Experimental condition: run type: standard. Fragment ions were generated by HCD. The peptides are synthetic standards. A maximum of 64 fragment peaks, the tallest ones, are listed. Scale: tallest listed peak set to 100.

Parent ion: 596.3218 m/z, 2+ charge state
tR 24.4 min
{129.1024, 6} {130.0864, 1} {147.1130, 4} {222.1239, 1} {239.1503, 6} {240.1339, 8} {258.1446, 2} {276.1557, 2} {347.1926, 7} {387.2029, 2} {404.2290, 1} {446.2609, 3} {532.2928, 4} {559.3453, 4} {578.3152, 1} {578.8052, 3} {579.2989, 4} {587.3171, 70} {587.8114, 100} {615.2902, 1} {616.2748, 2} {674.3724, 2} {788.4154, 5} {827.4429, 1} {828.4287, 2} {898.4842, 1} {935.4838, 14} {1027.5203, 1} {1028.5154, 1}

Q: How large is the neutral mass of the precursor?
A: Subtract 1.00728 from the m/z and multiply the result by 2: 1190.629 Da.

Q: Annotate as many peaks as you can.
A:
- 587.8114: parent-NH3^2
- 587.3171: parent-H2O^2
- 935.4838: y8
- 240.1339: b2-NH3
- 347.1926: y3
- 239.1503: b2-H2O
- 129.1024: y1-H2O
- 788.4154: y7
- 559.3453: y5
- 147.1130: y1
- 532.2928: y9^2
- 446.2609: y4
- 674.3724: y6
- 276.1557: y2
- 616.2748: b5-NH3
- 387.2029: b3-NH3
- 828.4287: b7-NH3
- 258.1446: y2-H2O
- 615.2902: b5-H2O
- 1028.5154: b9-H2O 13C
- 827.4429: b7-H2O
- 1027.5203: b9-H2O
- 404.2290: b3
- 130.0864: y1-NH3
- 898.4842: b8-H2O

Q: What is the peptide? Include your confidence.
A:
1. QKFNDLVAEK	confident, 99%

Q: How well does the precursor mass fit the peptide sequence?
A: By calculation the m/z is 596.3220, which means an error of -0.4 ppm.

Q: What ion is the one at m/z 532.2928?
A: That peak, m/z 532.2928, is y9^2: the last 9 residues (KFNDLVAEK), charge 2+.

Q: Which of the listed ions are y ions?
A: y1, y2, y3, y4, y5, y6, y7, y8 and y9.